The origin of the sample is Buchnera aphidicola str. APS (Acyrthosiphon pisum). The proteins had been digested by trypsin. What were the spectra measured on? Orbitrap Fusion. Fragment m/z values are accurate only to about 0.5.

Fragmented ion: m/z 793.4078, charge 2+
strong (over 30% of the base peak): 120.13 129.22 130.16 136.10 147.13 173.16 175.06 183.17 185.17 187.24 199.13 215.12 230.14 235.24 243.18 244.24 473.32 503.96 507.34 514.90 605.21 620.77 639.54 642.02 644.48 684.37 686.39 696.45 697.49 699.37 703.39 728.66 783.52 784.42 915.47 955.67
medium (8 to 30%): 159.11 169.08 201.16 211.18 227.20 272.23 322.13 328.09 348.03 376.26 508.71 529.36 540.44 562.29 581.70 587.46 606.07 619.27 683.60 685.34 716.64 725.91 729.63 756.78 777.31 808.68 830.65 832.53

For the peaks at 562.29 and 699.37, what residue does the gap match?
With a residue mass of 137.06, histidine (H) matches the gap of 137.08.

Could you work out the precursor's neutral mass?
Applying (m/z − 1.00728) × 2 yields 1584.801 Da.

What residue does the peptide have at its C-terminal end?
K = lysine.

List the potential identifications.
TILETLSEHADTQK, 99%

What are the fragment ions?
147.13,y1
376.26,y3
562.29,y5
699.37,y6
915.47,y8
514.90,y9^2
686.39,y12^2
215.12,b2
328.09,b3
129.22,y1-H2O
540.44,b5-H2O
187.24,a2
784.42,p-H2O^2

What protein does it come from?
Flagellar biosynthesis protein FlhA (flhA, P57335), residues 559 to 572.

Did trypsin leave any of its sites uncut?
Zero missed sites.

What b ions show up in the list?
b2 and b3.